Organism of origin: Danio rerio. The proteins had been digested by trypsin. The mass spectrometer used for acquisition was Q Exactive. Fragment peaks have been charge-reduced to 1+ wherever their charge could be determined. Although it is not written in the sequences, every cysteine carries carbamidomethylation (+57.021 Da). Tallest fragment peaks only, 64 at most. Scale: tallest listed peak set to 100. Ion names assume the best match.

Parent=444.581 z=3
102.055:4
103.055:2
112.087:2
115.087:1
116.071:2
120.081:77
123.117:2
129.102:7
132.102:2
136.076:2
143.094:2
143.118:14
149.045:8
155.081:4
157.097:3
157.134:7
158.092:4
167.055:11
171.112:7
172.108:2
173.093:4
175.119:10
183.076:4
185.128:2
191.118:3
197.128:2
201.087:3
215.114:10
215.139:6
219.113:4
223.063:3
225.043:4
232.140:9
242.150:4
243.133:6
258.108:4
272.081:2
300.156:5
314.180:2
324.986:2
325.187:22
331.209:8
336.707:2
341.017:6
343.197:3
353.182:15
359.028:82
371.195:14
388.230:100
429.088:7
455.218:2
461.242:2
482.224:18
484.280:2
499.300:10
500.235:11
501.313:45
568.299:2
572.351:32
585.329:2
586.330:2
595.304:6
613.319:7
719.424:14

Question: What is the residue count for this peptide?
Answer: A total of 13 residues.

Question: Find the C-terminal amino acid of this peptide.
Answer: The residue is arginine (R).

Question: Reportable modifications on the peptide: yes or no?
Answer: No, none.

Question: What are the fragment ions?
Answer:
175.12 → y1
232.14 → y2
331.21 → y3
388.23 → y4
501.31 → y5
572.35 → y6
719.42 → y7
201.09 → b2
258.11 → b3
371.20 → b4
500.24 → b5
613.32 → b6
158.09 → y1-NH3
215.11 → y2-NH3
314.18 → y3-NH3
183.08 → b2-H2O
353.18 → b4-H2O
482.22 → b5-H2O
595.30 → b6-H2O
102.06 → a1
173.09 → a2
343.20 → a4
129.10 → internal-GV-CO
143.12 → internal-GI-CO
157.10 → internal-GV
157.13 → internal-AI-CO
171.11 → internal-GI
185.13 → internal-AI
191.12 → internal-FA-CO
215.14 → internal-IE-CO
219.11 → internal-FA
242.15 → internal-AGI
243.13 → internal-IE
300.16 → internal-GIE
461.24 → internal-EIFA
112.09 → imm R-NH3
120.08 → imm F

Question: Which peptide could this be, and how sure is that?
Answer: EAGIEIFAIGVGR, 99%

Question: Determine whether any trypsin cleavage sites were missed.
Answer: Count: 0.

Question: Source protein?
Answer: Matrilin-1 (matn1, A5WWJ4), residues 166 to 178.

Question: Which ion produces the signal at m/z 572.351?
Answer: Assignment for m/z 572.351: y6, i.e. the last 6 residues (AIGVGR), charge 1+.